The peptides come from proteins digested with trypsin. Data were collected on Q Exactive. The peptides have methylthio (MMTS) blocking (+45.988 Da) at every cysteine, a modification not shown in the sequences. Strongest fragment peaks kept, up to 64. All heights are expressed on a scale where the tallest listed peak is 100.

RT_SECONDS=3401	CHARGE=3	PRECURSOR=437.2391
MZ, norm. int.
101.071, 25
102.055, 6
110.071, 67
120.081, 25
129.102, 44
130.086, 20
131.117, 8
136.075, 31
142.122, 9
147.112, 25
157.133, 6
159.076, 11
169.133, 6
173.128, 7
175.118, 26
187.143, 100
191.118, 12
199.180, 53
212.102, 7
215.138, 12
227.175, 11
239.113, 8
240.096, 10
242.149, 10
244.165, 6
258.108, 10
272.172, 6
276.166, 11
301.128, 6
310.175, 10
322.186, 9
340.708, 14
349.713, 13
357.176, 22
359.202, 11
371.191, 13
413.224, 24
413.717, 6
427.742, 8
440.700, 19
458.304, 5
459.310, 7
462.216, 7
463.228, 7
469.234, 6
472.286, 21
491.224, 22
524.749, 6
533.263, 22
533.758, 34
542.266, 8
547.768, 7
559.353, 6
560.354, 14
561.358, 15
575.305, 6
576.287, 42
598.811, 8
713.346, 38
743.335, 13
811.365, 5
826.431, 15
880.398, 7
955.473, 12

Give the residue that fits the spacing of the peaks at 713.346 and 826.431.
The residue matching the gap of 113.085 is leucine or isoleucine (L/I), residue mass 113.084.

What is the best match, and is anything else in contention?
LLQEIHYHTR (99%)

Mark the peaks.
imm(Q)	101.071
imm(E)	102.055
imm(H)	110.071
imm(Y)	136.075
y1	175.118
a2	199.180
b2	227.175
int. HT	239.113
int. QE-H2O	240.096
int. LQ	242.149
int. QE	258.108
y2	276.166
int. HY	301.128
y5²⁺	357.176
b6-NH3²⁺	359.202
int. LQE	371.191
y3	413.224
y6²⁺	413.717
y7-H2O²⁺	469.234
y8-H2O²⁺	533.263
y8-NH3²⁺	533.758
y8²⁺	542.266
y4	576.287
y9²⁺	598.811
y5	713.346
y6	826.431
y7	955.473

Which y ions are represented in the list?
y1, y2, y3, y4, y5, y6, y7, y8 and y9.

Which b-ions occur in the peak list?
b2.